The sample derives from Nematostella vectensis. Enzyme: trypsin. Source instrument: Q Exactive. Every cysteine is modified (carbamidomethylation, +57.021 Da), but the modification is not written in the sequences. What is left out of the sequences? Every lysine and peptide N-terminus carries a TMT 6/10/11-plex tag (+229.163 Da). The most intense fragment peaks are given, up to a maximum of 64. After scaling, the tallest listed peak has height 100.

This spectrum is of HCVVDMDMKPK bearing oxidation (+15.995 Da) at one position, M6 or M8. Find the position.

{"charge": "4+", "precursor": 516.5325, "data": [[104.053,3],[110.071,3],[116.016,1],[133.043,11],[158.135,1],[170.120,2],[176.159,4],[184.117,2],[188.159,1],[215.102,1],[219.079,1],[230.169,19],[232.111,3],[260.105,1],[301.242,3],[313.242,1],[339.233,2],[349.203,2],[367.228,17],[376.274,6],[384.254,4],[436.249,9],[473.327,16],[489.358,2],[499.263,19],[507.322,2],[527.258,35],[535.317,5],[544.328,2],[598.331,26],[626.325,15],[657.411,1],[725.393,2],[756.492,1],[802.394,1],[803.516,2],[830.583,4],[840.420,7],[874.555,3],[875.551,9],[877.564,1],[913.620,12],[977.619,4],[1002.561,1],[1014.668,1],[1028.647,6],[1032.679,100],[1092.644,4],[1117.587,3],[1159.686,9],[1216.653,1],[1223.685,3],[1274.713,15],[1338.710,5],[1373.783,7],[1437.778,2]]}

The site that agrees with y4 at 977.619 and y5 at 1092.644 is M8 and not M6. HCVVDMDM[Oxidation]KPK, with M8 as the site.

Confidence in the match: 0.98
Ions assigned: 527.258 (b2), 598.331 (a3), 230.169 (intact tag), 499.263 (a2), 367.228 (b1), 473.327 (y2), 1274.713 (y7-CH4SO), 626.325 (b3), 913.620 (y4-CH4SO), 133.043 (C(cam) immonium), 1159.686 (y6-CH4SO), 840.420 (b5), 1373.783 (y8-CH4SO), 1028.647 (y5-CH4SO), 376.274 (y1), 1338.710 (y7), 830.583 (y3), 977.619 (y4), 1092.644 (y5), 232.111 (internal CV-CO), 104.053 (M immonium), 1223.685 (y6), 110.071 (H immonium), 184.117 (b1++), 725.393 (b4), 1437.778 (y8), 339.233 (a1), 215.102 (internal VD), 260.105 (internal CV)